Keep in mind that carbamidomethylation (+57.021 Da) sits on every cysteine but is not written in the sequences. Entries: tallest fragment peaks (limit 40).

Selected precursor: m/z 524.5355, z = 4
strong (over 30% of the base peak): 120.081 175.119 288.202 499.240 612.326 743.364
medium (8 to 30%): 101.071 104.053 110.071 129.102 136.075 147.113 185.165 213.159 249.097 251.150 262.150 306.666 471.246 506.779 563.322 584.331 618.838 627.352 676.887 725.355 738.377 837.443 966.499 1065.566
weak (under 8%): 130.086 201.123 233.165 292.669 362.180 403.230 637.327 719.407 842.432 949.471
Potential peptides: {"(pyro)-QHLHLMVQLLRPQDDIR": 0.99}
Calculated mass: 2094.1157 Da
Mass error: -1.3 ppm
Cleavages seen: 12 of 16
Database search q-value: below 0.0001
Source protein: Protein phosphatase Slingshot homolog 3 (SSH3, Q8TE77)
Location: 96-112
Species: Homo sapiens
Observed mass: 2094.113 Da
Residues the ladder does not order: Q1-H2, L10-R11, P12-D14
Interpreted peaks: 101.071 = Q immonium, 104.053 = M immonium, 110.071 = H immonium, 175.119 = y(1), 249.097 = b(2), 251.150 = internal HL, 288.202 = y(2), 306.666 = b(5)++, 362.180 = b(3), 403.230 = y(3), 471.246 = a(4), 499.240 = b(4), 506.779 = y(8)++, 563.322 = y(9)++, 584.331 = a(5), 612.326 = b(5), 618.838 = y(10)-NH3++, 627.352 = y(10)++, 676.887 = b(11)++, 725.355 = b(6)-H2O, 743.364 = b(6), 842.432 = b(7), 1065.566 = b(9)-H2O

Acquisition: Sample origin: Homo sapiens. The sample: strain: VCaP; material: prostate cancer cell line. Digest: trypsin. Acquired on Q Exactive Plus with HCD.